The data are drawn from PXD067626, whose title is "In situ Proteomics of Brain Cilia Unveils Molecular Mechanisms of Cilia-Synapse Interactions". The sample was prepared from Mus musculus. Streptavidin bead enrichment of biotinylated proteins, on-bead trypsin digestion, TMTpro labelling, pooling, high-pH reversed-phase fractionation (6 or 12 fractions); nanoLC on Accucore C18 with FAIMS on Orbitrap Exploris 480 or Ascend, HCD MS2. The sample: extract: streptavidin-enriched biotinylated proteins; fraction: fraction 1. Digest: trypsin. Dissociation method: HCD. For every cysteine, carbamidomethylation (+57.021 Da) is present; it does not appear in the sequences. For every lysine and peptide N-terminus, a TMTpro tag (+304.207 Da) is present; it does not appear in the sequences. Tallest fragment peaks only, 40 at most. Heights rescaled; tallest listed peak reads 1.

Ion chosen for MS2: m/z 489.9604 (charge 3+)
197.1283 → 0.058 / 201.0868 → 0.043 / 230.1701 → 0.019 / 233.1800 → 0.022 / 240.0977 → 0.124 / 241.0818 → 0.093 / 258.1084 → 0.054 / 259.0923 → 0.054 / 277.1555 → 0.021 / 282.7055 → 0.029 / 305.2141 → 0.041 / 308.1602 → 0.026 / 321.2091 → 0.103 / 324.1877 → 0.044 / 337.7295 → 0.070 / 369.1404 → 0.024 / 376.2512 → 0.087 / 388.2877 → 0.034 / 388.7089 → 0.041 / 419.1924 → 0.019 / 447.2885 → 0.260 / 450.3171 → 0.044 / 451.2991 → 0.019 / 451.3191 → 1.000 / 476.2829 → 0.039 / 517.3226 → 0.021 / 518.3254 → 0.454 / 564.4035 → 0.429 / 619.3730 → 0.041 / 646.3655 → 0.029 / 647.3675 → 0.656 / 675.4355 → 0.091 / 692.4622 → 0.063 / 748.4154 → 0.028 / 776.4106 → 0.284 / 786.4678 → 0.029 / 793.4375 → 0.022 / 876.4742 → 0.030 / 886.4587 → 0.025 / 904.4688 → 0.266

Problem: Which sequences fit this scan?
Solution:
#1 AAAEEQIK (99%)

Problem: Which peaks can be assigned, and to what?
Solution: 201.0868 (AE internal), 240.0977 (EQ-H2O internal), 241.0818 (EE-H2O internal), 258.1084 (EQ internal), 259.0923 (EE internal), 282.7055 (y(2)²⁺), 305.2141 (whole tag), 376.2512 (b(1)), 447.2885 (b(2)), 451.3191 (y(1)), 518.3254 (b(3)), 564.4035 (y(2)), 619.3730 (a(4)), 647.3675 (b(4)), 675.4355 (y(3)-NH3), 692.4622 (y(3)), 748.4154 (a(5)), 776.4106 (b(5)), 876.4742 (a(6)), 886.4587 (b(6)-H2O), 904.4688 (b(6))

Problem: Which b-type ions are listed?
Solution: b1, b2, b3, b4, b5 and b6.

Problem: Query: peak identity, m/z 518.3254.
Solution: m/z 518.3254 is identified as b(3), representing the first 3 residues (AAA), charge 1+.

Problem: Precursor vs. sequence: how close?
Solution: The theoretical value, m/z 489.9603, yields a relative error of +0.3 ppm.

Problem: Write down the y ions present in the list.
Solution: y1, y2 and y3.